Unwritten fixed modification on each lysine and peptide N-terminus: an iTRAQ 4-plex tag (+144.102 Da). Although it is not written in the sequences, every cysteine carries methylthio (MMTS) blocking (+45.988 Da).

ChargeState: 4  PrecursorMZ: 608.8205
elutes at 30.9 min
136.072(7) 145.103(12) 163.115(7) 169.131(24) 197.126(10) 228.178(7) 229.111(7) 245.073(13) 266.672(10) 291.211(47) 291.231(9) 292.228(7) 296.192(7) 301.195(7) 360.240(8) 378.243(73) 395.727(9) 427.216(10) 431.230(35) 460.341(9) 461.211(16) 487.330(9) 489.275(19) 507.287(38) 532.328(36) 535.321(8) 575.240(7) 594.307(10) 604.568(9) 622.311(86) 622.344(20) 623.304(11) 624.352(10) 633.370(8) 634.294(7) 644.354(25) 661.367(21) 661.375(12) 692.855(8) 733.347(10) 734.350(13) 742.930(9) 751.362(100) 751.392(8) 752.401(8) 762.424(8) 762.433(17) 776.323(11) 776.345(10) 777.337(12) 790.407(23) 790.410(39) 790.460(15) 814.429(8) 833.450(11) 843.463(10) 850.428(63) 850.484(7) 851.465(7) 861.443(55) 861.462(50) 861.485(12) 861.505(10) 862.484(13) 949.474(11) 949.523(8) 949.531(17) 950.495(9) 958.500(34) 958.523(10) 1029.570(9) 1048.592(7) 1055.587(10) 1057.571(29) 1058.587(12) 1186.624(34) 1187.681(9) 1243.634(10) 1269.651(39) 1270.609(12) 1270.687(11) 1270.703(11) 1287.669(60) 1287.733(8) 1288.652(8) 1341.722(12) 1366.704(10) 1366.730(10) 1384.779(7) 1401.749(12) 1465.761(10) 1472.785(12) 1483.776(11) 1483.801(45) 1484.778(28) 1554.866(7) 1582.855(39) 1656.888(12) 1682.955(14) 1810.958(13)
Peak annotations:
- 291.211: y_1
- 378.243: y_2
- 507.287: y_3
- 622.311: y_4
- 751.362: y_5
- 850.428: y_6
- 532.328: b_2
- 266.672: b_2^2
- 661.375: b_3
- 790.410: b_4
- 861.462: b_5
- 431.230: b_5^2
- 958.500: b_6
- 1057.571: b_7
- 1186.624: b_8
- 1287.669: b_9
- 692.855: b_10^2
- 1483.801: b_11
- 1582.855: b_12
- 1810.958: b_14
- 360.240: y_2-18
- 489.275: y_3-18
- 733.347: y_5-18
- 644.354: b_3-17
- 1269.651: b_9-18
- 1366.704: b_10-18
- 1465.761: b_11-18
- 633.370: a_3
- 762.424: a_4
- 1554.866: a_12
- 604.568: precursor-17^4
- 169.131: int PV-28
- 197.126: int PV
- 427.216: int PVET
Peptide: KDEEAPVETPVVVEDESK
Chance of being right: 0.99
Chemical formula: C97[13C]9H174N23[15N]3O38; Precursor error: -6.8 ppm; Share of listed intensity explained: 58%; Bonds covered: 16 of 17; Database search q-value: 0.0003; Protein: Cytosolic calcium-binding protein 1 (CCaP1, Q9SXE9); Position in protein: 82-99; Measured neutral mass: 2431.253 Da

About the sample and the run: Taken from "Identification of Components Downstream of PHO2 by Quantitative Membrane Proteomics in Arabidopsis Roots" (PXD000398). Material from Arabidopsis thaliana was analysed. Experimental condition: material: root; fraction: SCX fraction 48. The peptides result from digestion with trypsin. Analysis was carried out on TripleTOF 5600.